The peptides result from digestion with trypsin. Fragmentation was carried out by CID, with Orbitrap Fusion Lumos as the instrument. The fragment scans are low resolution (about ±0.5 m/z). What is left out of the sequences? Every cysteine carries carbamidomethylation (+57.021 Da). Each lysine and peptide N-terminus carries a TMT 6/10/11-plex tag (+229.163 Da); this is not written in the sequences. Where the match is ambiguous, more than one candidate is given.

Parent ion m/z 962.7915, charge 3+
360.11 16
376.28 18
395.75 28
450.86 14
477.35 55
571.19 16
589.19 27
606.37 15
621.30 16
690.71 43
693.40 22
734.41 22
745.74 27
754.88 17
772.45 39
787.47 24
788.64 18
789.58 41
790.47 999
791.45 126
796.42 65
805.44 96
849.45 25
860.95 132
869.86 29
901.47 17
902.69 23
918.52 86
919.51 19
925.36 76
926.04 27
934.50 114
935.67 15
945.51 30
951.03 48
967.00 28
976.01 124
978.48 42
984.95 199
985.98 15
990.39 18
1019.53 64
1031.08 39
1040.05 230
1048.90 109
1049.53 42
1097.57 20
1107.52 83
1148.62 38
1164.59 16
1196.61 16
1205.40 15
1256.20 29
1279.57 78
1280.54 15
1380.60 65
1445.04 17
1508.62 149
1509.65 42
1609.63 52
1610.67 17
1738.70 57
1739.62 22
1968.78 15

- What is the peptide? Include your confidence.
  PFM[+15.9949]LDEEGDTQTEETQPSETK
Chance of being right: 0.99

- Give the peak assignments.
  * 376.28 = y1
* 477.35 = y2
* 606.37 = y3
* 693.40 = y4
* 790.47 = y5
* 395.75 = y5^2
* 918.52 = y6
* 1148.62 = y8
* 621.30 = b3
* 734.41 = b4
* 849.45 = b5
* 978.48 = b6
* 1107.52 = b7
* 1164.59 = b8
* 1279.57 = b9
* 1380.60 = b10
* 690.71 = b10^2
* 1508.62 = b11
* 1609.63 = b12
* 805.44 = b12^2
* 1738.70 = b13
* 869.86 = b13^2
* 934.50 = b14^2
* 1968.78 = b15
* 984.95 = b15^2
* 1048.90 = b16^2
* 1256.20 = b20^2
* 772.45 = y5-18
* 860.95 = b13-18^2
* 925.36 = b14-18^2
* 976.01 = b15-18^2
* 1040.05 = b16-18^2
* 791.45 = y5 iso1
* 919.51 = y6 iso1
* 1280.54 = b9 iso1
* 1509.65 = b11 iso1
* 1610.67 = b12 iso1
* 1739.62 = b13 iso1